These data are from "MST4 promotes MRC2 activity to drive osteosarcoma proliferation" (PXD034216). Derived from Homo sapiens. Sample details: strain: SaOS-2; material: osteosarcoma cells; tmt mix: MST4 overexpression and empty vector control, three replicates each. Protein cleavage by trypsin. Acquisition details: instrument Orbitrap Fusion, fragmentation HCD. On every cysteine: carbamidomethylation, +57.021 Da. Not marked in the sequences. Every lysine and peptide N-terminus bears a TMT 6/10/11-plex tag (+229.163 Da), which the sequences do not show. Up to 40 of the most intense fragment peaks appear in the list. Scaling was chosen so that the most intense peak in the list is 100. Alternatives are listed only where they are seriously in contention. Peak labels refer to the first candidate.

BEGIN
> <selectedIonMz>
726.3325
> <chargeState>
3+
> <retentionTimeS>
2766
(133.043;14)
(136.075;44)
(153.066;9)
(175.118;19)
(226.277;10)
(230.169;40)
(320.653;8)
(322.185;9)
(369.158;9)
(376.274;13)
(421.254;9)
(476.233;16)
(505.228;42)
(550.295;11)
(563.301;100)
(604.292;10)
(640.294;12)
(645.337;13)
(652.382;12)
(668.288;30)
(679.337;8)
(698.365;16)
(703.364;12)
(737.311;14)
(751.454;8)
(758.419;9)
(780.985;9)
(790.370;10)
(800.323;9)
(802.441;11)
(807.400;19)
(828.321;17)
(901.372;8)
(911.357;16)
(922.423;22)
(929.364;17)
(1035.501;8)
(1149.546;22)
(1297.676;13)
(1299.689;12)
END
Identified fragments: 175.118 y1 | 322.185 y2 | 421.254 y3 | 550.295 y4 | 679.337 y5 | 807.400 y6 | 922.423 y7 | 1035.501 y8 | 1149.546 y9 | 505.228 b2 | 668.288 b3 | 828.321 b4 | 929.364 b5 | 790.370 y6-17 | 911.357 b5-18 | 640.294 a3 | 800.323 a4 | 901.372 a5 | 133.043 imm(C(cam)) | 136.075 imm(Y) | 230.169 whole tag
Proposed peptide: DCYCTVNLDQEEVFR
Match probability: 0.99
Modifications: only the fixed ones; Monoisotopic mass: 2175.9768 Da; Precursor error: -0.5 ppm; Organism: Homo sapiens; Measured neutral mass: 2175.976 Da